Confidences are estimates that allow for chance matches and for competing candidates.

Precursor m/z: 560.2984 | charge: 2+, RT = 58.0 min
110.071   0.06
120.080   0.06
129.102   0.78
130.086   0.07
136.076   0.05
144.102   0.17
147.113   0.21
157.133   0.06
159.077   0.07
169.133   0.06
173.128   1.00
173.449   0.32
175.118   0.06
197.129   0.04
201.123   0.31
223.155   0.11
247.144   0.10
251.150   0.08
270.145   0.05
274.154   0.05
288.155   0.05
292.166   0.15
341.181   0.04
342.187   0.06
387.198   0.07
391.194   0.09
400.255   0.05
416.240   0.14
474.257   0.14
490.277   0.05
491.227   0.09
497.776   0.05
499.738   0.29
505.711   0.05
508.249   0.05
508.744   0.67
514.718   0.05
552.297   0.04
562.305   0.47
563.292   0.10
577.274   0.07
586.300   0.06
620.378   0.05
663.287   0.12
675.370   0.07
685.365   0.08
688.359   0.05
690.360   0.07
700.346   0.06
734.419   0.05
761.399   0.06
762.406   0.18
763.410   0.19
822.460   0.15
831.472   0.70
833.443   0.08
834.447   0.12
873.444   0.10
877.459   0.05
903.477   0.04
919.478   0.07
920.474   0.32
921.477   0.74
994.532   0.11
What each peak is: 147.113 [y1 +K]; 474.257 [y4 +PTE]; 761.399 [y7 +SLS]; 919.478 [y9 +SA]; 201.123 [b2 +SI]; 288.155 [b3 +S]; 129.102 [y1-H2O]; 130.086 [y1-NH3]; 270.145 [b3-H2O]; 341.181 [b4-H2O]; 173.128 [a2]
Suggested sequence: SISASLSPTEK [98%]
Precursor error: +0.3 ppm
Bonds covered: 5 of 10
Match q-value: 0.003
Precursor neutral mass: 1118.582 Da

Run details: Peptides were generated by digestion with trypsin. The instrument used was Orbitrap Fusion.